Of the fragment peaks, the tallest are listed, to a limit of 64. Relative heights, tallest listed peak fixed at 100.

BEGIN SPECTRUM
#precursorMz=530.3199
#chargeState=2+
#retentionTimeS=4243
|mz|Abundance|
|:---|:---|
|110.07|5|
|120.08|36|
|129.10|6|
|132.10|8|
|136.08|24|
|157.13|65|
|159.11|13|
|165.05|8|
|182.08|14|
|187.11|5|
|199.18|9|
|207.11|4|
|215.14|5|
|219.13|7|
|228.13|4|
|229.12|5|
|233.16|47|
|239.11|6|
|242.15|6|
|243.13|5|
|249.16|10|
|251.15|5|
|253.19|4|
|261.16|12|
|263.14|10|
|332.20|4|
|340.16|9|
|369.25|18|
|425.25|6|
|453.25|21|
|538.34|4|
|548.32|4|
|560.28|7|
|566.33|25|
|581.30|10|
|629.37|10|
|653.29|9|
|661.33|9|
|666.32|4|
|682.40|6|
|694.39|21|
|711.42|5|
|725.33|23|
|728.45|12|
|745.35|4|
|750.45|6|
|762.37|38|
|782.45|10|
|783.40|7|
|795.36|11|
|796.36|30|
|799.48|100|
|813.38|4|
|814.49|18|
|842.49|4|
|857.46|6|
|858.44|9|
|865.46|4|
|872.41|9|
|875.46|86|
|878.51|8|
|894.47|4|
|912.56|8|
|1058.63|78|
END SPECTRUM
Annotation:
ion	m/z
y7	799.48
a2	233.16
imm(F)	120.08
b7	814.49
y6	728.45
b2	261.16
y5	629.37
y7-NH3	782.45
y8	912.56
y2-NH3	229.12
y6-NH3	711.42
y2-H2O	228.13
b3	332.20
Candidate peptides:
1. FLAVRVQQV (0.99)
PTMs: none; Mass error: +1.5 ppm; Matched intensity: 28%; Bond coverage: 5 of 8; Taxon: Homo sapiens
Another precursor seems to contribute: AIITTHLQY (2+, m/z 530.30): y1 182.08, y4 560.28, y5 661.33, b7 750.45, y7 875.46, b8 878.51

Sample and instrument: Source species: Homo sapiens. Sample conditions: material: primary tumor tissue (colon); clinical group: colorectal adenocarcinoma; extract: HLA class I peptides (W6/32 immunoprecipitation). No protease digestion was performed before the peptides were measured. Instrument | Orbitrap Ascend.